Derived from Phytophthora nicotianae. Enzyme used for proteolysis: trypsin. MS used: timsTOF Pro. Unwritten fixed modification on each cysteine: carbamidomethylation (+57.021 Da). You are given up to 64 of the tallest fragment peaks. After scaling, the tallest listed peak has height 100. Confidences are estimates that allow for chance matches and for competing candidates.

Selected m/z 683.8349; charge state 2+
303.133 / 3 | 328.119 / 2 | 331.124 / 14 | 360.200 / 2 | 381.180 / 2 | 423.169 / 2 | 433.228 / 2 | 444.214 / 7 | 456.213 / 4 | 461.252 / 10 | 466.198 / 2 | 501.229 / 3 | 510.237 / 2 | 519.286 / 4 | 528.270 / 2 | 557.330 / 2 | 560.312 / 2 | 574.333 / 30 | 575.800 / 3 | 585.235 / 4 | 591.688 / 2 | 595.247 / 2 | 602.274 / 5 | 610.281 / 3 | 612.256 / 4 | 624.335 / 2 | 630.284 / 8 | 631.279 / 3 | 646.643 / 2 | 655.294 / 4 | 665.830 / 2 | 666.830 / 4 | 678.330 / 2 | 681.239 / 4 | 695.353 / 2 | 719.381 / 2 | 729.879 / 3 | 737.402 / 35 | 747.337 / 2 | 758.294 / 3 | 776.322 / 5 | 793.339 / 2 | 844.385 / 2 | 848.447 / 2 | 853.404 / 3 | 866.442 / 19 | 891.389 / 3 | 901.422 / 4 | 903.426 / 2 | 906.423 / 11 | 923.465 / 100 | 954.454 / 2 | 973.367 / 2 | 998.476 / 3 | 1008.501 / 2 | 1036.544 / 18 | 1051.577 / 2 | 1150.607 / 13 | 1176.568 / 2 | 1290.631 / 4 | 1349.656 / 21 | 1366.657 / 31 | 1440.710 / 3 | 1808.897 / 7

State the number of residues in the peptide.
It has 12 residues.

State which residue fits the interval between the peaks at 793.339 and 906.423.
The match is leucine or isoleucine (L/I): gap 113.084, residue mass 113.084.

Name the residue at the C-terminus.
It is arginine (R).

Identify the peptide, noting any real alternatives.
SENLGEYLTANR
Probability: 0.99

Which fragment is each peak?
y3 = 360.20 | y4 = 461.25 | y5 = 574.33 | y6 = 737.40 | y7 = 866.44 | y8 = 923.47 | y9 = 1036.54 | y10 = 1150.61 | y10(2+) = 575.80 | b3 = 331.12 | b4 = 444.21 | b5 = 501.23 | b6 = 630.28 | b7 = 793.34 | b8 = 906.42 | y6-H2O = 719.38 | y7-H2O = 848.45 | b6-H2O = 612.26 | b7-NH3 = 776.32 | a3 = 303.13